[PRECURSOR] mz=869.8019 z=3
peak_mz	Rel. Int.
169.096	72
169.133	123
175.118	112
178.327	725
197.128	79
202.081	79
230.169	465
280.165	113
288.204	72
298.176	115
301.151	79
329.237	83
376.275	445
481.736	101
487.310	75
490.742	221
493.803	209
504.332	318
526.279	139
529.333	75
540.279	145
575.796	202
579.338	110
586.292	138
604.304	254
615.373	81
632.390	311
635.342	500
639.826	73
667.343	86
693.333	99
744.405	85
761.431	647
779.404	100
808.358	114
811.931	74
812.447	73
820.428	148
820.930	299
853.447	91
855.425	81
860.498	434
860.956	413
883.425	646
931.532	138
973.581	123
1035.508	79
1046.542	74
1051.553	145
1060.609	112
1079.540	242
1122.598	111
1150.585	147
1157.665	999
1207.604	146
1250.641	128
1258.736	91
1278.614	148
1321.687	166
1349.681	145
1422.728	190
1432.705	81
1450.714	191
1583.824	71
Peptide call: NSVERPAEPVAGAATPSLVEQQK[+229.1629] (99%)
Chemical formula: C109[13C]4H188N31[15N]O38; Calculated monoisotopic mass: 2606.3867 Da; Intensity explained: 67%; Bonds covered: 18 of 22; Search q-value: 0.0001; From protein: Death-inducer obliterator 1 (DIDO1, Q9BTC0); Position in protein: 1455-1477; Precursor neutral mass: 2606.384 Da
Ions assigned:
169.10,int(PA)
169.13,int(PV-CO)
197.13,int(PV)
202.08,b2
230.17,tag ion
280.17,int(PSL-H2O)
298.18,int(PSL)
301.15,b3
376.28,y1
481.74,b9-H2O++
487.31,y2-NH3
490.74,b9++
504.33,y2
540.28,b10++
575.80,b11++
579.34,y8++
586.29,b5
604.30,b12++
615.37,y3-NH3
632.39,y3
639.83,b13++
744.41,y4-NH3
761.43,y4
855.43,a8
860.50,y5
883.43,b8
973.58,y6
1051.55,a10
1060.61,y7
1079.54,b10
1150.59,b11
1157.67,y8
1207.60,b12
1258.74,y9
1321.69,a14
1349.68,b14
1422.73,a15
1432.71,b15-H2O
1450.71,b15

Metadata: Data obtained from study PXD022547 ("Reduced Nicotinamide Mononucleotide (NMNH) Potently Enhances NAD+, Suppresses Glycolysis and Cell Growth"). This sample is of Homo sapiens origin. The sample: material: cultured cells. Digestion of the proteins employed trypsin. Acquired on Orbitrap Fusion Lumos with HCD.